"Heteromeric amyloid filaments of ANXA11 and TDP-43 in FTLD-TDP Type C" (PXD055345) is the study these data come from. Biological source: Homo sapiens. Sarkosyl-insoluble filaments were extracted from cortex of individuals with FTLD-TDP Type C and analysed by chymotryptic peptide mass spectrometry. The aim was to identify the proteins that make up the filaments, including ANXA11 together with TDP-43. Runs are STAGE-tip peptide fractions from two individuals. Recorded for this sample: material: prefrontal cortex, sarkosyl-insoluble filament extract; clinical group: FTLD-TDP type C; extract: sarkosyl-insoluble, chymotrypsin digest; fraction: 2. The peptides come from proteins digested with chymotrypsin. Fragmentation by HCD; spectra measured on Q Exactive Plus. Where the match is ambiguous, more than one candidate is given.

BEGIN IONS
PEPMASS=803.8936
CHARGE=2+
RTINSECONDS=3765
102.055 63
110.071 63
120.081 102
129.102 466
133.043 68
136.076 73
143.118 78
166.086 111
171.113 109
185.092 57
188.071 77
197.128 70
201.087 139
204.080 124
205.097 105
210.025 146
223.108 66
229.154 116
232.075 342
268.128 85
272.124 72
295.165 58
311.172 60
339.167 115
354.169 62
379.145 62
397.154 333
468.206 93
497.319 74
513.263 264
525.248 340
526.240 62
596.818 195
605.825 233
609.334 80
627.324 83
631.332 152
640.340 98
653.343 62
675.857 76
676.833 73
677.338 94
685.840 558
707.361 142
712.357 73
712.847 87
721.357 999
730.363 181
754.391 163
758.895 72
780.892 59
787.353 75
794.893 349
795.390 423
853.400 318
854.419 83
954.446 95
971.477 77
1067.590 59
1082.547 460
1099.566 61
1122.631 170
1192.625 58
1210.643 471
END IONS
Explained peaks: 166.086 y1 +F, 397.154 y3 +C(cam)A, 525.248 y4 +K, 653.343 y5 +K, 754.391 y6 +T, 513.263 y8 2+ +RD, 627.324 y10 2+ +ID, 354.169 b3 +(pyro)-QLE, 853.400 b7, 954.446 b8 +T, 1082.547 b9 +K, 1210.643 b10 +K, 605.825 b10 2+, 685.840 b11 2+ +C(cam), 721.357 b12 2+ +A, 379.145 y3-H2O, 1192.625 b10-H2O, 596.818 b10-H2O 2+, 676.833 b11-H2O 2+, 712.357 b12-H2O 2+, 712.847 b12-NH3 2+, 197.128 a2, 794.893 p-H2O 2+, 795.390 p-NH3 2+, 204.080 C(cam)A-CO internal, 232.075 C(cam)A internal, 102.055 E immonium, 120.081 F immonium, 133.043 C(cam) immonium, 677.338 b11-H2O 2+ isotope
Best match: (pyro)-QLEIDRDTKKC(cam)AF - high
Modifications: cyclisation to pyroglutamate on the N-terminus and carbamidomethylation on C11; Molecular formula: C69H111N19O23S; Calculated mass: 1605.7821 Da; Backbone bonds with an ion: 8 of 12; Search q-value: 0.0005; Neutral mass: 1605.773 Da